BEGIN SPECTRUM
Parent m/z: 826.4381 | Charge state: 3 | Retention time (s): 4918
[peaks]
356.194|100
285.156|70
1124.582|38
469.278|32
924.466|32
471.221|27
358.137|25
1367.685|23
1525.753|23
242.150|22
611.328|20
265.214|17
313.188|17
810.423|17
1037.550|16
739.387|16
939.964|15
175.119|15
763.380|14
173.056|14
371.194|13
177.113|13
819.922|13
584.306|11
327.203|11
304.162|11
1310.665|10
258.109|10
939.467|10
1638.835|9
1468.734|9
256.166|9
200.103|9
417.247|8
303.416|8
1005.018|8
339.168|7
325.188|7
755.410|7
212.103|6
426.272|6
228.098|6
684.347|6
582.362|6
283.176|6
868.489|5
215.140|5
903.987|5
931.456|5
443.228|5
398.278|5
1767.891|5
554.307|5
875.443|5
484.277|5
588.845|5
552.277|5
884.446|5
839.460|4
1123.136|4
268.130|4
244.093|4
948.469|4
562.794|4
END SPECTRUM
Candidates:
#1 [Carbamyl]-IQALLQELGTGWSLNAQGHIER: 85%
Modified residues: carbamylation on the N-terminus
Monoisotopic mass: 2476.2823 Da
Mass error: +4.1 ppm
Intensity explained: 75%
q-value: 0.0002
From protein: Putative pterin-4-alpha-carbinolamine dehydratase (NITINOP_1440, A0A0S4KRP0)
Stretches of unproven order: I1-Q2
Assigned peaks:
m/z 175.12: y1
m/z 200.10: int(QA)
m/z 242.15: int(LQ)
m/z 258.11: int(QE)
m/z 268.13: b2-NH3
m/z 285.16: b2
m/z 304.16: y2
m/z 313.19: int(QAL)
m/z 339.17: b3-NH3
m/z 356.19: b3
m/z 371.19: int(LQE)
m/z 417.25: y3
m/z 426.27: int(QALL)
m/z 469.28: b4
m/z 484.28: int(LLQE)
m/z 554.31: y4
m/z 562.79: y10++
m/z 582.36: b5
m/z 611.33: y5
m/z 684.35: y12++
m/z 739.39: y6
m/z 763.38: y14++
m/z 810.42: y7
m/z 819.92: y15++
m/z 839.46: b7
m/z 875.44: y16-H2O++
m/z 884.45: y16++
m/z 924.47: y8
m/z 939.47: y17-H2O++
m/z 939.96: y17-NH3++
m/z 948.47: y17++
m/z 1005.02: y18++
m/z 1037.55: y9
m/z 1124.58: y10
m/z 1310.67: y11
m/z 1367.69: y12
m/z 1468.73: y13
m/z 1525.75: y14
m/z 1638.84: y15
m/z 1767.89: y16

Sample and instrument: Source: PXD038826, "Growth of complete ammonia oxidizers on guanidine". The biological material was derived from Candidatus Nitrospira inopinata. The protease here was trypsin. Run on Q Exactive HF, fragmented with HCD.